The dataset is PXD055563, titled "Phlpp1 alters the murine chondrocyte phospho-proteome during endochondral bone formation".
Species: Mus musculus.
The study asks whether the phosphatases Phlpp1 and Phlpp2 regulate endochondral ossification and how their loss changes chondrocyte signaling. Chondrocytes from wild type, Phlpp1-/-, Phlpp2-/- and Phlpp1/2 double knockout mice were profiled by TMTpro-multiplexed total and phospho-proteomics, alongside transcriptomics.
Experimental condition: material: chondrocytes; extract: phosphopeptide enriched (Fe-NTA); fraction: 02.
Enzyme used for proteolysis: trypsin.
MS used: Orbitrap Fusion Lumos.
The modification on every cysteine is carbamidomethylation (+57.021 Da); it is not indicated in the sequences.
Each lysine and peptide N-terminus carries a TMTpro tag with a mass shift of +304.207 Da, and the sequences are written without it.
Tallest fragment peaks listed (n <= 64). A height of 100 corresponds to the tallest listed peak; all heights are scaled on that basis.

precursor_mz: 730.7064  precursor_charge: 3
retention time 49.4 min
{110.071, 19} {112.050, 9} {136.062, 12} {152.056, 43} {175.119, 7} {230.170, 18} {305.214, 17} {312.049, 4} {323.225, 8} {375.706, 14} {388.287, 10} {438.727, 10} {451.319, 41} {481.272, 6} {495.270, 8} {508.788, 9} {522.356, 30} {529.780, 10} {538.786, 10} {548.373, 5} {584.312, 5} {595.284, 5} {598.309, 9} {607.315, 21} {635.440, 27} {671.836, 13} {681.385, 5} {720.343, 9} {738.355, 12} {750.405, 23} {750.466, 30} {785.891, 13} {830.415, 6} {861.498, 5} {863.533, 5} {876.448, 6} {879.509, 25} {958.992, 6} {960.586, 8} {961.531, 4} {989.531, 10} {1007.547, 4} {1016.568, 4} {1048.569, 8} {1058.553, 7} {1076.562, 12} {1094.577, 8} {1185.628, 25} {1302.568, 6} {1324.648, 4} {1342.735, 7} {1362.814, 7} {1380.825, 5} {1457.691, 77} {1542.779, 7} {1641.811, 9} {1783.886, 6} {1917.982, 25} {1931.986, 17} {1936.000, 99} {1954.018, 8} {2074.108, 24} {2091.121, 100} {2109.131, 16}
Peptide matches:
* RSSDGS[+79.9663]LSHEDLAK	95%
* RSSDGSLS[+79.9663]HEDLAK	5%
Explained intensity: 43%
Backbone bonds with an ion: 7 of 13
Protein: Liprin-alpha 1 (Ppfia1, B8QI33)
Species: Mus musculus
Observed mass: 2189.097 Da
Explained peaks for the first candidate: 110.071 immonium H; 305.214 cleaved tag; 375.706 b4++; 438.727 b6-H3PO4++; 451.319 y1+; 495.270 b7-H3PO4++; 508.788 y6++; 522.356 y2+; 538.786 b8-H3PO4++; 607.315 b9-H3PO4++; 635.440 y3+; 671.836 b10-H3PO4++; 750.405 b4+; 750.466 y4+; 785.891 b12-H3PO4++; 861.498 y5-H2O+; 876.448 b6-H3PO4+; 879.509 y5+; 989.531 b7-H3PO4+; 1016.568 y6+; 1076.562 b8-H3PO4+; 1342.735 y10-H3PO4+; 1457.691 b11-H3PO4+; 1641.811 b13-H3PO4+